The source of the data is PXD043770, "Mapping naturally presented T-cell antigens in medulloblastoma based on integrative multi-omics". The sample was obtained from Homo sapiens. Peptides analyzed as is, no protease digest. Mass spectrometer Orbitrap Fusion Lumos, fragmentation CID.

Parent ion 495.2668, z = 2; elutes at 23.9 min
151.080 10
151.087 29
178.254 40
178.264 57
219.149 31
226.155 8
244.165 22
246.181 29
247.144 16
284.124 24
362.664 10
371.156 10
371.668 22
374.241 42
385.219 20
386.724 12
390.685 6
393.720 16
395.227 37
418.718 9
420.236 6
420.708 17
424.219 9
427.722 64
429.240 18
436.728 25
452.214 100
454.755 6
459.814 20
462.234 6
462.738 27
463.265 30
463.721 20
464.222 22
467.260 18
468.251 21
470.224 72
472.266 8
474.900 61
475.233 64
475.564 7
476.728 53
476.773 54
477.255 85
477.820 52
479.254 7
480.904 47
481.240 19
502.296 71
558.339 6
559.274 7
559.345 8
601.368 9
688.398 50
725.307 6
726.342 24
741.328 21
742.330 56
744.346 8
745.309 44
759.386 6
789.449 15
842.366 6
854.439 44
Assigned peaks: b(5)-H2O 470.22; y(4) 502.30; b(8)-H2O++ 427.72; y(6) 688.40; b(8)-H2O 854.44; y(3) 374.24; y(7)++ 395.23; y(2) 246.18; b(8)++ 436.73; b(7)-H2O 726.34; b(3)-H2O 284.12; internal QQK 385.22; y(7) 789.45; b(4)-H2O 371.16; y(5) 601.37; b(7) 744.35
Suggested sequence: EATSVQQKV (confidence 0.99)
Modified residues: none; Formula: C41H72N12O16; Calculated monoisotopic mass: 988.5189 Da; Share of listed intensity explained: 31%; Bonds covered: 7 of 8; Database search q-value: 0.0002; Source protein: Torsin-1A-interacting protein 1 (TOR1AIP1, Q5JTV8); Protein positions: 204-212; Precursor neutral mass: 988.519 Da; Order taken from the database: E1-A2